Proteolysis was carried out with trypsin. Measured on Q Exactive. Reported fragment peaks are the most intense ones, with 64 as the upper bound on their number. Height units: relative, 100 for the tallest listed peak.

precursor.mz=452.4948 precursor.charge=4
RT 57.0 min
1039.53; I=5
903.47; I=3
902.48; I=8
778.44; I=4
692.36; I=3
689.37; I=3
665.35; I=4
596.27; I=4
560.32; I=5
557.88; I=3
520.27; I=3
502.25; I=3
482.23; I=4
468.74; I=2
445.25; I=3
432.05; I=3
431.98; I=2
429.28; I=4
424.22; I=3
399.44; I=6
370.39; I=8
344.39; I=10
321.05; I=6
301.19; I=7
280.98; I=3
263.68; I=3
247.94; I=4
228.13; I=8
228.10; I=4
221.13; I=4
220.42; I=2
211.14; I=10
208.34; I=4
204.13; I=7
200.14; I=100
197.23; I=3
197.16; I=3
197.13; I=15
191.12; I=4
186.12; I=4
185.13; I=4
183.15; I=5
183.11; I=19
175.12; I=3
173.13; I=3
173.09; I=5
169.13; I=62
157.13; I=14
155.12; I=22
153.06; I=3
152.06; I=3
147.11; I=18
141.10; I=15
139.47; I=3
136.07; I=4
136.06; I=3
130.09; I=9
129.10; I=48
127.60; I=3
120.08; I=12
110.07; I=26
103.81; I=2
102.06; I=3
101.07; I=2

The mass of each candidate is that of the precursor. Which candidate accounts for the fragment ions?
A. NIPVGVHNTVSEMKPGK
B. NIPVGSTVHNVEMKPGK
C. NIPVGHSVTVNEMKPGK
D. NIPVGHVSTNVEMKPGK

Selected: B, NIPVGSTVHNVEMKPGK. The b and y ion matches total 8 for A, 11 for B, 9 for C and 9 for D.

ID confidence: high, 99%
Marked peaks: 102.06 immonium E, 110.07 immonium H, 129.10 y1-H2O, 130.09 y1-NH3, 147.11 y1, 186.12 y2-H2O, 200.14 a2, 204.13 y2, 228.13 b2, 301.19 y3, 429.28 y4, 520.27 y9(2+), 560.32 y5, 689.37 y6, 692.36 y13(2+), 902.48 y8, 1039.53 y9